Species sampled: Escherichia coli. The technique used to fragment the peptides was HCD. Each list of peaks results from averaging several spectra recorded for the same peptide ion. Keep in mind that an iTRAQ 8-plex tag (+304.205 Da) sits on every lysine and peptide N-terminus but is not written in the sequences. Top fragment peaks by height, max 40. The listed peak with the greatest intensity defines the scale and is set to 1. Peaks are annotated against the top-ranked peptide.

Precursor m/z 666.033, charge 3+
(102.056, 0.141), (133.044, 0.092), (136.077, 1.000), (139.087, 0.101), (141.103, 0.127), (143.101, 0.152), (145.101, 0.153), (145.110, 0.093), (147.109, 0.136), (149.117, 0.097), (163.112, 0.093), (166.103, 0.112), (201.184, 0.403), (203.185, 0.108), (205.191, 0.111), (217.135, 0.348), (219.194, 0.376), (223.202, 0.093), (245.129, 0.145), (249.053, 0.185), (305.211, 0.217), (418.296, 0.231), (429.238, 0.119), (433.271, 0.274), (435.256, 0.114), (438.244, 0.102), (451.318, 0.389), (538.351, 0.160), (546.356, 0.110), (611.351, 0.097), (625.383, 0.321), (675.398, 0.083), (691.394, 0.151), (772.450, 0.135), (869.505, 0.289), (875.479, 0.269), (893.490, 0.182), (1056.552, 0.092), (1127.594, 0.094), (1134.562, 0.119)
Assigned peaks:
y1 451.318
y2 538.351
y3 625.383
y4 772.450
y5 869.505
y5²⁺ 435.256
b1 418.296
b4 691.394
b6 893.490
b7 1056.552
b8 1127.594
b6-H2O 875.479
internal PF-CO 217.135
internal PF 245.129
imm. Y 136.077
cleaved tag 305.211
Call: IGTDTTYAPFSSK
Match confidence: very high
Chemical formula: C76[13C]14H142N20[15N]2O28; Theoretical neutral mass: 1995.0774 Da; Backbone bonds with an ion: 9 of 12; Order taken from the database: G2-D4